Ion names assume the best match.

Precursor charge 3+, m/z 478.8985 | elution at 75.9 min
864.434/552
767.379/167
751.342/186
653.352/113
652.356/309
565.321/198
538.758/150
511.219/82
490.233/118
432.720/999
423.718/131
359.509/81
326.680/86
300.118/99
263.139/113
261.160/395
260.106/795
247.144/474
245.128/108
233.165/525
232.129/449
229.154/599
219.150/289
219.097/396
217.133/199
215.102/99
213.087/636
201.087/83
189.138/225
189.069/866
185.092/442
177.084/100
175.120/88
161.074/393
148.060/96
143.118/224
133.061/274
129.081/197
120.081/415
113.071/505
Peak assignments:
m/z 161.074: a(2)+
m/z 175.120: y(1)+
m/z 189.069: b(2)+
m/z 260.106: b(3)+
m/z 300.118: int PDS
m/z 326.680: y(6)++
m/z 423.718: y(8)-H2O++
m/z 432.720: y(8)++
m/z 490.233: y(9)++
m/z 538.758: y(10)++
m/z 565.321: y(5)+
m/z 652.356: y(6)+
m/z 767.379: y(7)+
m/z 864.434: y(8)+
Best match: GMAVPDPDSPHGVR 99%
Molecular formula: C60H95N19O20S; Calculated monoisotopic mass: 1433.6721 Da; Matched intensity: 40%; Neutral mass: 1433.674 Da

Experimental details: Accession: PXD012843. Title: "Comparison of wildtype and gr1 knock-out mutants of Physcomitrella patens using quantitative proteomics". organism=Physcomitrium patens. Enzymatic digestion was performed using trypsin. Instrument and fragmentation method: Q Exactive, HCD.